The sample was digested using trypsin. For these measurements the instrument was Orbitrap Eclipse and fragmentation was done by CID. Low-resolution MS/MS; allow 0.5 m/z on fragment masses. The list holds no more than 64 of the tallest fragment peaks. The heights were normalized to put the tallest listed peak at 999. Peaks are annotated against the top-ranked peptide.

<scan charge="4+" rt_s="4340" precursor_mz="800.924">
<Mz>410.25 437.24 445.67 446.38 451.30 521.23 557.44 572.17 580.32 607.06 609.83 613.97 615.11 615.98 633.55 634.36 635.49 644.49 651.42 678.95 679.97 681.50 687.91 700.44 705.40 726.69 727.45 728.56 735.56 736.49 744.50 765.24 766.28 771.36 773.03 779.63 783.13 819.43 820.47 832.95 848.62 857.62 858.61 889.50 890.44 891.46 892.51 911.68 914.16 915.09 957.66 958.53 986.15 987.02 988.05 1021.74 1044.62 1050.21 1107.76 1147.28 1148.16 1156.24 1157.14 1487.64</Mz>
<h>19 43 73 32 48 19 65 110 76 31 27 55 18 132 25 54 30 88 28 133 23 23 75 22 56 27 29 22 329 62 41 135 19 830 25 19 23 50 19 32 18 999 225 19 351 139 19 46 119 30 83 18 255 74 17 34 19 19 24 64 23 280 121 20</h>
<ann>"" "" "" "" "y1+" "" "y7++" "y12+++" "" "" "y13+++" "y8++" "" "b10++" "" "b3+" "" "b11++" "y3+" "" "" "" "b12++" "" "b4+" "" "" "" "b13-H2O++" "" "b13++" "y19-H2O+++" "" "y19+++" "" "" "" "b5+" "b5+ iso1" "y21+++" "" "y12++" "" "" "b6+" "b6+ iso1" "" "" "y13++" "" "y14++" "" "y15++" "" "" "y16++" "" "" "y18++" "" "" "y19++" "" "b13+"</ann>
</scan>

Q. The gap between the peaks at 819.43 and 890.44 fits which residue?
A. Peak-to-peak difference 71.01; matches alanine (A), residue mass 71.04.

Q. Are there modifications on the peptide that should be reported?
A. Yes, list a TMTpro tag on the N-terminus, carbamidomethylation on C15 and a TMTpro tag on K25.

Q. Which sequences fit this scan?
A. (tmtpro)-SEIANAPDGAGSLPC(cam)TELPHDLSLK(tmtpro), 0.99

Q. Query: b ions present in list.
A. b3, b4, b5, b6, b10, b11, b12 and b13.